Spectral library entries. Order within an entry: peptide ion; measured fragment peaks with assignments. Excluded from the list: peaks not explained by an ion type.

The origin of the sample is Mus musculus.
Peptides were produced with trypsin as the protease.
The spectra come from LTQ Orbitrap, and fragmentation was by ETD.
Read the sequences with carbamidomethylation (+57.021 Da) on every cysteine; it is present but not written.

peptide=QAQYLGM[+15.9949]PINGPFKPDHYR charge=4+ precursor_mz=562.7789
peak 159.100 676 z1+ / peak 217.129 305 c2+ / peak 322.163 462 z2+ / peak 345.188 570 c3+ / peak 400.202 207 z6++ /
peak 459.222 676 z3+ / peak 475.240 159 y3+ / peak 508.250 145 c4+ / peak 550.773 995 z9++ / peak 574.248 192 z4+ /
peak 607.794 533 z10++ / peak 678.356 583 c6+ / peak 786.380 590 z13++ / peak 800.404 191 z6+H+ / peak 824.389 180 c7-H+ /
peak 838.433 232 c15++ / peak 871.432 113 z15++ / peak 871.934 152 z15++ isotope / peak 895.947 689 c16++ / peak 952.964 585 z16++ /
peak 964.476 478 c17++ / peak 1016.994 426 z17++ / peak 1035.528 438 c9+ / peak 1046.008 754 c18++ / peak 1052.512 143 z18++ /
peak 1148.563 157 c10-H+ / peak 1149.570 999 c10+ / peak 1215.587 214 z10+H+ / peak 1450.715 181 c13+ / peak 1572.760 280 z13+H+ /
peak 1905.930 131 z16+H+
Est. probability: 0.99

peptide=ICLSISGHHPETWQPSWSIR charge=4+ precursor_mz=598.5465
peak 159.100 821 z1+ / peak 359.216 421 z3+ / peak 545.295 510 z4+ / peak 560.289 165 c10++ / peak 561.313 177 y4+ /
peak 604.349 186 c5+ / peak 624.811 227 c11++ / peak 632.327 339 z5+ / peak 748.398 613 c7+ / peak 754.363 485 z12++ /
peak 768.374 486 c13++ / peak 822.893 295 z13++ / peak 823.395 371 z13++ isotope / peak 857.438 476 z7+ / peak 880.929 447 c15++ /
peak 885.460 442 c8+ / peak 924.445 861 c16++ / peak 994.976 170 z17++ / peak 1017.485 389 c17++ / peak 1051.518 143 z18++ /
peak 1117.543 999 c19++ / peak 1508.725 148 z12+H+
Est. probability: 0.99

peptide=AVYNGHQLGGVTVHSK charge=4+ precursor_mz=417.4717
peak 131.094 229 z1+ / peak 188.139 109 c2+ / peak 218.126 656 z2+ / peak 234.144 288 y2+ / peak 351.202 889 c3+ /
peak 355.185 764 z3+ / peak 356.199 155 z7++ / peak 384.710 124 z8++ / peak 394.196 124 c7++ / peak 441.252 406 z9++ /
peak 450.738 392 c8++ / peak 454.253 512 z4+ / peak 465.245 109 c4+ / peak 479.248 519 c9++ / peak 505.281 913 z10++ /
peak 507.759 312 c10++ / peak 522.267 529 c5+ / peak 573.810 665 z11++ / peak 607.817 654 c12++ / peak 654.369 355 z6+ /
peak 657.351 941 c13++ / peak 659.324 473 c6+ / peak 659.345 467 z13++ / peak 659.844 683 z13++ isotope / peak 711.390 417 z7+ /
peak 725.881 999 c14++ / peak 740.874 237 z14++ / peak 768.412 313 z8+ / peak 769.399 450 c15++ / peak 787.384 510 c7+ /
peak 881.495 235 z9+ / peak 882.502 241 z9+H+ / peak 900.467 141 c8+ / peak 957.490 218 c9+ / peak 1009.555 144 z10+ /
peak 1010.561 385 z10+H+ / peak 1014.510 131 c10+ / peak 1113.578 213 c11+ / peak 1147.620 221 z11+H+ / peak 1313.696 158 c13+ /
peak 1318.684 384 z13+H+ / peak 1450.755 117 c14+
Est. probability: 0.99

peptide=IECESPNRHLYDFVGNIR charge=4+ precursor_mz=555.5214
peak 159.100 141 z1+ / peak 175.119 64 y1+ / peak 260.160 223 c2+ / peak 288.203 68 y2+ / peak 386.227 258 z3+ /
peak 420.191 318 c3+ / peak 443.248 119 z4+ / peak 542.317 141 z5+ / peak 549.233 810 c4+ / peak 570.764 641 c9++ /
peak 609.312 640 z10++ / peak 627.306 142 c10++ / peak 687.363 508 z11++ / peak 689.384 422 z6+ / peak 697.325 103 z17+++ /
peak 697.659 149 z17+++ isotope / peak 708.837 171 c11++ / peak 744.384 83 z12++ / peak 744.885 120 z12++ isotope / peak 766.350 522 c12++ /
peak 804.411 124 z7+ / peak 836.426 999 z14++ / peak 839.884 150 c13++ / peak 847.360 426 c7+ / peak 889.419 110 c14++ /
peak 900.948 387 z15++ / peak 917.929 269 c15++ / peak 967.474 103 z8+ / peak 1003.461 676 c8+ / peak 1031.491 166 c17++ /
peak 1080.557 391 z9+ / peak 1217.614 65 z10+ / peak 1218.624 229 z10+H+ / peak 1374.725 121 z11+H+ / peak 1672.851 218 z14+H+ /
peak 1801.894 112 z15+H+
Est. probability: 0.99